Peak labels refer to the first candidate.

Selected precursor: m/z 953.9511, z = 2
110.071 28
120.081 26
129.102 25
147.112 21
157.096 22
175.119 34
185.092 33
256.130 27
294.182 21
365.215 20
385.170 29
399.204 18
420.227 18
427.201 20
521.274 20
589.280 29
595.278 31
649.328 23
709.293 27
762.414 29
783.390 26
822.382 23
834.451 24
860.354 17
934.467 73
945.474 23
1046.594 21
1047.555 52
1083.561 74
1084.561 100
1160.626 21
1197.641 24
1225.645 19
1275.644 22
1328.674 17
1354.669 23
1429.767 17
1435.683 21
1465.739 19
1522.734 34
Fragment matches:
* 147.112 = y1
* 420.227 = y3
* 521.274 = y4
* 649.328 = y5
* 762.414 = y6
* 934.467 = y8
* 1047.555 = y9
* 1160.626 = y10
* 1275.644 = y11
* 1435.683 = y12
* 1522.734 = y13
* 185.092 = b2
* 256.130 = b3
* 385.170 = b4
* 860.354 = b8
* 129.102 = y1-H2O
* 157.096 = a2
Candidate: SPAESC(+57.02)DLLGDIQTC(+57.02)IK, very high, 99%
Modified residues: carbamidomethylation on C6 and carbamidomethylation on C15
Molecular formula: C78H131N21O30S2
Intensity explained: 42%
Cleavages seen: 13 of 16
Protein match: MYB binding protein 1a (MYBBP1A, E1BKX3)
Organism: Bos taurus
Residues whose order the peaks leave open: S1-P2, G10-D11, C15-I16

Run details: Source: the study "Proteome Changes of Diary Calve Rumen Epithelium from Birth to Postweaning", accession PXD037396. The sample was obtained from Bos taurus. Conditions of this sample: strain: Holstein; material: rumen epithelium. The proteins had been digested by trypsin. Mass spectrometer Q Exactive HF, fragmentation HCD.